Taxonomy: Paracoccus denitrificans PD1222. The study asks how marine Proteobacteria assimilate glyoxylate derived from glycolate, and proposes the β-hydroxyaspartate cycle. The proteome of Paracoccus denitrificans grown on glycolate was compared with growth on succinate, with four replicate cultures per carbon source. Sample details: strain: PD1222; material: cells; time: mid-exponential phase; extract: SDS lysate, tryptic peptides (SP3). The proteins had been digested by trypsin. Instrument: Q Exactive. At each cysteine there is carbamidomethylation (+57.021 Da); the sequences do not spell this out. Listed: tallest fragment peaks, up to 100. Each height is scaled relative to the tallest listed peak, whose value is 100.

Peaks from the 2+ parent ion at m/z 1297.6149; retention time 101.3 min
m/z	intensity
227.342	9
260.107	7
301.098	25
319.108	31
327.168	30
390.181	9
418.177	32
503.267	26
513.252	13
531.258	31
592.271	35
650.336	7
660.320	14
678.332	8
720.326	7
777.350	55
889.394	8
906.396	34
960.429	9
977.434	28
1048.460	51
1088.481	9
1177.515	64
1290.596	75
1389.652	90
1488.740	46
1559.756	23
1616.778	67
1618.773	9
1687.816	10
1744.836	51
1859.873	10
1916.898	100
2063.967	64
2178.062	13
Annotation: 260.107 int(CV), 301.098 b3-18, 319.108 b3, 390.181 a4, 418.177 b4, 503.267 a5, 513.252 b5-18, 531.258 b5, 592.271 y6, 650.336 a6, 660.320 b6-18, 678.332 b6, 720.326 y7, 777.350 y8, 889.394 b9-18, 906.396 y9, 960.429 b10-18, 977.434 y10, 1048.460 y11, 1088.481 b12-18, 1177.515 y12, 1290.596 y13, 1389.652 y14, 1488.740 y15, 1559.756 y16, 1616.778 y17, 1687.816 y18, 1744.836 y19, 1859.873 y20, 1916.898 y21, 2063.967 y22
Peptide matches:
- GTCVLFGDGAGAVVLEAAEGQGSSADR | 99%
Modified residues: only the fixed ones
Elemental formula: C107H172N32O41S
Precursor mass error: +2.9 ppm
Share of listed intensity explained: 94%
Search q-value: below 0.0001
Protein: Beta-ketoacyl-[acyl-carrier-protein] synthase III (fabH, A1B364)
Location: 153-179
Organism: Paracoccus denitrificans
Neutral mass: 2593.215 Da
Order not shown by the fragments: G1-C3, G22-R27